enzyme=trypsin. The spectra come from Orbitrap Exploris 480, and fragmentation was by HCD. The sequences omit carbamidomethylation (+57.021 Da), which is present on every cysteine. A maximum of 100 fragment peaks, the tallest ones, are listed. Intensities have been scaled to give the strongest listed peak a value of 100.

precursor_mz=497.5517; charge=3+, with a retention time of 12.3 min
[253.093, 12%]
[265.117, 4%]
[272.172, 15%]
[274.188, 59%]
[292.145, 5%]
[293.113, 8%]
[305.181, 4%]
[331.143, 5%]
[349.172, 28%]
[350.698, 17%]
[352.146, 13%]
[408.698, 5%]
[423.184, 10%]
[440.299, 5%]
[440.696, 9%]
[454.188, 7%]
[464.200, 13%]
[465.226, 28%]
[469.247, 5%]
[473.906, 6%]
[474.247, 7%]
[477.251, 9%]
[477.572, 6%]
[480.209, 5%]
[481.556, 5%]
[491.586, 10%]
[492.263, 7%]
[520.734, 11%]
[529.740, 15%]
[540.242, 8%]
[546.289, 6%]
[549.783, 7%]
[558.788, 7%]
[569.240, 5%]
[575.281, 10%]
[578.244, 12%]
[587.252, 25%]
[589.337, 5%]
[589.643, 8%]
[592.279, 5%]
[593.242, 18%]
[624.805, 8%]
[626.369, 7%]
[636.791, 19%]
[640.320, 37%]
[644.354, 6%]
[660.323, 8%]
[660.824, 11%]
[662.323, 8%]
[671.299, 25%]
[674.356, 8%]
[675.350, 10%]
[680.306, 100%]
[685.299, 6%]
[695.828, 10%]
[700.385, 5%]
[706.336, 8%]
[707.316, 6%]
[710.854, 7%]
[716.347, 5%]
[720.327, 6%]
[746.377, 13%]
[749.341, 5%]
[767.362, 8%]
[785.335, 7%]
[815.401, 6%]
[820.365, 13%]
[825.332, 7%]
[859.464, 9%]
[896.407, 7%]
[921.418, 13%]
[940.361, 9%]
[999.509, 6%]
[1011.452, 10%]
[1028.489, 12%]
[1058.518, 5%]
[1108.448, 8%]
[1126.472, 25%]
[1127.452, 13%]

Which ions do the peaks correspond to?
349.172	y3 +N[Deamidated]SK
464.200	y4 +D
593.242	y5 +E
820.365	y7 +NI
921.418	y8 +T
529.740	y9 2+ +H
587.252	y10 2+ +D
636.791	y11 2+ +V
680.306	y12 2+ +S
520.734	y9-H2O 2+
578.244	y10-H2O 2+
671.299	y12-H2O 2+

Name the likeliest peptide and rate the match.
MSVDHTNIEDN[Deamidated]SK (confidence 95%)

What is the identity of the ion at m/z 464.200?
The peak at m/z 464.200 belongs to y4, i.e. the last 4 residues (DNSK), charge 1+.

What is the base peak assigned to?
m/z 680.306 corresponds to y12 2+, i.e. the last 12 residues (SVDHTNIEDNSK), charge 2+.